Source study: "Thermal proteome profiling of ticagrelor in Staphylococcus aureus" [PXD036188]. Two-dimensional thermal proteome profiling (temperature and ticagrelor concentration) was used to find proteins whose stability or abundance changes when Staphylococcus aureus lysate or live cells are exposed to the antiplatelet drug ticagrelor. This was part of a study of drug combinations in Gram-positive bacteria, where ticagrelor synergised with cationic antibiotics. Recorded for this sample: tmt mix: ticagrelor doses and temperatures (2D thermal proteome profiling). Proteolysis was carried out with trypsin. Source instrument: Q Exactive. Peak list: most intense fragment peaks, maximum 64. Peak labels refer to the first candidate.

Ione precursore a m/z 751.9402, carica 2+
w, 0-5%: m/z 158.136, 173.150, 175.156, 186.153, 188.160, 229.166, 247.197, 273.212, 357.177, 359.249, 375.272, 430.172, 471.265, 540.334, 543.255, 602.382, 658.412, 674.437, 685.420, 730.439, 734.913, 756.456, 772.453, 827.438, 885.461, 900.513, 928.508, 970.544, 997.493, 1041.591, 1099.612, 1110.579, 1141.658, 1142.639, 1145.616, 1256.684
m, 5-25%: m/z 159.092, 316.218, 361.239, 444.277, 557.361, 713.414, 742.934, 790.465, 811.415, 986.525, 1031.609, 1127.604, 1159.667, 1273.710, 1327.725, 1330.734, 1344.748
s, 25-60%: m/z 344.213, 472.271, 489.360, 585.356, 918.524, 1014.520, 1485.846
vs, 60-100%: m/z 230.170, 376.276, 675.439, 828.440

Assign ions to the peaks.
Imm-W 159.09, tag ion 230.17, a1 316.22, b1 344.21, IQD internal 357.18, y1-NH3 359.25, y1 376.28, QDW internal 430.17, a2 444.28, b2 472.27, y2 489.36, IQDW internal 543.26, a3 557.36, b3 585.36, y3-NH3 658.41, y3 675.44, a4 685.42, b4 713.41, parent-H2O 2+ 742.93, y4-H2O 772.45, y4 790.47, b5-NH3 811.42, b5 828.44, y5-H2O 900.51, y5 918.52, a6 986.53, b6-NH3 997.49, b6 1014.52, y6 1031.61, a7 1099.61, b7-NH3 1110.58, b7 1127.60, y7-H2O 1141.66, y7-NH3 1142.64, y7 1159.67

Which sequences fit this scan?
[TMT6plex]-NQIQDWIK[TMT6plex]
Estimated confidence: almost certain

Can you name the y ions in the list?
y1, y2, y3, y4, y5, y6 and y7.